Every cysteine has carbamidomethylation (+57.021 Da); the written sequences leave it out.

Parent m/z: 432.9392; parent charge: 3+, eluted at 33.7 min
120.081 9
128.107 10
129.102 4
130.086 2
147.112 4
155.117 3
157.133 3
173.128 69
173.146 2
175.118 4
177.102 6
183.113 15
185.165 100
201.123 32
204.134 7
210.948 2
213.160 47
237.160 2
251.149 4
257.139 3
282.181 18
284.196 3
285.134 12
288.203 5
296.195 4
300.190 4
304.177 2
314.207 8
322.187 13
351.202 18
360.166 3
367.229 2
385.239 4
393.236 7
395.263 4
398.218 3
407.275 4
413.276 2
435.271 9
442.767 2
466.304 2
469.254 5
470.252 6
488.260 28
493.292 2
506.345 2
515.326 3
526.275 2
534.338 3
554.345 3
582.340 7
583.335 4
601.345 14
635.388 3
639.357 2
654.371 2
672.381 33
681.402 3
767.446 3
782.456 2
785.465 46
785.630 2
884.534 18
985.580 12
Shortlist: {"VLVTVLAIHFGK": "almost certain, 99%"}
Formula: C63H105N15O14
Error: -0.6 ppm
Intensity explained: 86%
Bonds covered: 10 of 11
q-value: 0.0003
Peak identities: 120.08 immonium F | 129.10 y1-H2O | 130.09 y1-NH3 | 147.11 y1 | 173.13 int(VT-CO) | 183.11 int(VT-H2O) | 185.17 a2 | 201.12 int(VT) | 204.13 y2 | 213.16 b2 | 251.15 int(IH) | 257.14 int(HF-CO) | 282.18 int(VTV-H2O) | 284.20 int(VLA) | 285.13 int(HF) | 296.20 int(LVT-H2O) | 300.19 int(VTV) | 314.21 int(LVT) | 322.19 int(AIH) | 351.20 y3 | 393.24 y7²⁺ | 395.26 b4-H2O | 398.22 int(IHF) | 413.28 b4 | 435.27 int(LAIH) | 442.77 y8²⁺ | 469.25 int(AIHF) | 470.25 y4-H2O | 488.26 y4 | 493.29 y9²⁺ | 601.35 y5 | 672.38 y6 | 785.47 y7 | 884.53 y8 | 985.58 y9

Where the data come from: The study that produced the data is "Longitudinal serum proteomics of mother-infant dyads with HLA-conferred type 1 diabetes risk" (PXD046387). Organism(s): Homo sapiens. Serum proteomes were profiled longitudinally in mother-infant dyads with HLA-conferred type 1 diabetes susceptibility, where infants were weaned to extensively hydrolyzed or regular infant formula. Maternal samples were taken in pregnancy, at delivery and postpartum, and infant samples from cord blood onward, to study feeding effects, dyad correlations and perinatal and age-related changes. Serum diluted in 8 M urea, reduced (DTT), alkylated (IAA), trypsin digested, SepPak desalted; 500 ng on EASY-nLC 1200 with 40 cm C18 column, Q Exactive HF, data-dependent top-15 HCD. The sample: material: cord blood serum; clinical group: HLA-conferred type 1 diabetes risk; time: birth. Peptides were generated by digestion with trypsin. The instrument in this experiment was Q Exactive HF; ions were fragmented by HCD.